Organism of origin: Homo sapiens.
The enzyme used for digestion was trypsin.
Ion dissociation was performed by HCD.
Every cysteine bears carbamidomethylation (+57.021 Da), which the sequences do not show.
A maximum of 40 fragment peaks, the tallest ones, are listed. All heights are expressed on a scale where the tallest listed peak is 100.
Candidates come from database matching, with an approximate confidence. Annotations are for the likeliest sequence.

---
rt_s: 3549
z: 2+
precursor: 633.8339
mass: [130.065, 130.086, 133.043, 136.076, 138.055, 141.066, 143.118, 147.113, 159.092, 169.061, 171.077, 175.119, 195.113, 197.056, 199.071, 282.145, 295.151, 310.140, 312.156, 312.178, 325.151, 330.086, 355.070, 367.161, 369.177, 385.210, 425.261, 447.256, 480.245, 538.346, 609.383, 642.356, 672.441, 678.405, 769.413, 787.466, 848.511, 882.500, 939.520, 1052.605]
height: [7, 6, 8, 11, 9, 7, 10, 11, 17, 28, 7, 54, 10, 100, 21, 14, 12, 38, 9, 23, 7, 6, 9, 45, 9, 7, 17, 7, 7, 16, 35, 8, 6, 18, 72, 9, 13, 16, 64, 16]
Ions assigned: 175.119 is y1+, 312.178 is y2+, 425.261 is y3+, 538.346 is y4+, 609.383 is y5+, 769.413 is y6+, 385.210 is y6++, 882.500 is y7+, 939.520 is y8+, 1052.605 is y9+, 295.151 is y2-NH3+, 197.056 is b2-H2O+, 310.140 is b3-H2O+, 367.161 is b4-H2O+, 480.245 is b5-H2O+, 133.043 is immonium C(cam)
Rank 1: [+42.0106]-DGLGLCALIHR
How sure: 0.99
Not ruled out: none in contention
Calculated mass: 1265.6550 Da; Precursor error: -1.4 ppm; Bond coverage: 9 of 10